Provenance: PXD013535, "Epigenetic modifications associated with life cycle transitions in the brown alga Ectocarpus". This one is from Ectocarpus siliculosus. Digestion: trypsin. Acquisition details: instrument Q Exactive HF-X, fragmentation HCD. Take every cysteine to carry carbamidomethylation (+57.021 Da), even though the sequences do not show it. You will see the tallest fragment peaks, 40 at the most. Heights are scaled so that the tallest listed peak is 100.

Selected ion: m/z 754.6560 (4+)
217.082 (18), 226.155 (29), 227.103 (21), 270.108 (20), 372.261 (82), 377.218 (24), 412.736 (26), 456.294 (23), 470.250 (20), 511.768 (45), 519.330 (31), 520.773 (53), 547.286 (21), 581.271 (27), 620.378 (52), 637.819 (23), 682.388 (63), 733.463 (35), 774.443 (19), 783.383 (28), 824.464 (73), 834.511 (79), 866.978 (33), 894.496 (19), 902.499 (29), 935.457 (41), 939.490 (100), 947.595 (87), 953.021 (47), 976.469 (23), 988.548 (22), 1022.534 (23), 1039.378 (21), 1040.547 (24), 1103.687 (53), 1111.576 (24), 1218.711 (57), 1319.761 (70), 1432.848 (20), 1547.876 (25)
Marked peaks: 217.082 -> int DT, 226.155 -> int PK, 227.103 -> int PE, 372.261 -> y3, 377.218 -> b7++, 412.736 -> b8++, 456.294 -> b4, 470.250 -> b9++, 511.768 -> b10-H2O++, 519.330 -> y4, 520.773 -> b10++, 547.286 -> b11-H2O++, 620.378 -> y5, 682.388 -> b6, 733.463 -> y6, 774.443 -> y14++, 783.383 -> b16-H2O++, 824.464 -> b8, 834.511 -> y7, 866.978 -> y16++, 902.499 -> y17++, 939.490 -> b9, 947.595 -> y8, 953.021 -> y18++, 976.469 -> b20-H2O++, 988.548 -> y19++, 1022.534 -> b10-H2O, 1040.547 -> b10, 1103.687 -> y10, 1111.576 -> b11, 1218.711 -> y11, 1319.761 -> y12, 1432.848 -> y13, 1547.876 -> y14
First choice: SVRLPEAADTATANADLTDGVLTITFPKK - 99%
Mods: none | Elemental formula: C132H219N35O45 | Backbone bonds with an ion: 20 of 28 | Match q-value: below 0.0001 | From protein: Small heat shock protein heat shock protein 20 (HSP20, D7FUU6) | Location: 137-165 | Precursor neutral mass: 3014.595 Da